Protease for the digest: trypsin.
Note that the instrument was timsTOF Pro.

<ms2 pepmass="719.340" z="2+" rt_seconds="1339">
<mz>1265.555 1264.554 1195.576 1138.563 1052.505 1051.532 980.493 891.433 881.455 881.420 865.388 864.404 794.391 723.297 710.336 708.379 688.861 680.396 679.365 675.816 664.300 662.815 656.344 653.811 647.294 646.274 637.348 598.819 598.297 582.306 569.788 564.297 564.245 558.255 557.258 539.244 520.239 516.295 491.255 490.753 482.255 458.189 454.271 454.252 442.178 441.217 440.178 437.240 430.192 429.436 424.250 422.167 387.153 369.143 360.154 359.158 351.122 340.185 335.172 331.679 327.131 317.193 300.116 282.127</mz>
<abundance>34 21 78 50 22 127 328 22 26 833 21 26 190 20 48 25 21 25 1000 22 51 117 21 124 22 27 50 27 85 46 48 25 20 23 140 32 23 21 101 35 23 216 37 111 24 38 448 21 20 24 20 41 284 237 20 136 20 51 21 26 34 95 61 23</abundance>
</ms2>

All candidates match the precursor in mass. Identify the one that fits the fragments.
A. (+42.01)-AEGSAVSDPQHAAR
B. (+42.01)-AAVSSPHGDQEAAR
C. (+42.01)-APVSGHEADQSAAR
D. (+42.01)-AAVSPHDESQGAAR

(+42.01)-AEGSAVSDPQHAAR (A). Matched ions (b and y): 19 for A, 2 for B, 2 for C and 2 for D.

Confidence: secure
Peak labels:
- 300.116: b3
- 317.193: y3
- 359.158: a4
- 369.143: b4-18
- 387.153: b4
- 430.192: a5
- 440.178: b5-18
- 441.217: y8(2+)
- 454.252: y4
- 458.189: b5
- 490.753: y9(2+)
- 539.244: b6-18
- 557.258: b6
- 569.788: y11(2+)
- 582.306: y5
- 598.297: y12(2+)
- 653.811: y13-18(2+)
- 662.815: y13(2+)
- 679.365: y6
- 710.336: precursor-18(2+)
- 794.391: y7
- 864.404: y8-17
- 881.420: y8
- 980.493: y9
- 1051.532: y10
- 1138.563: y11
- 1195.576: y12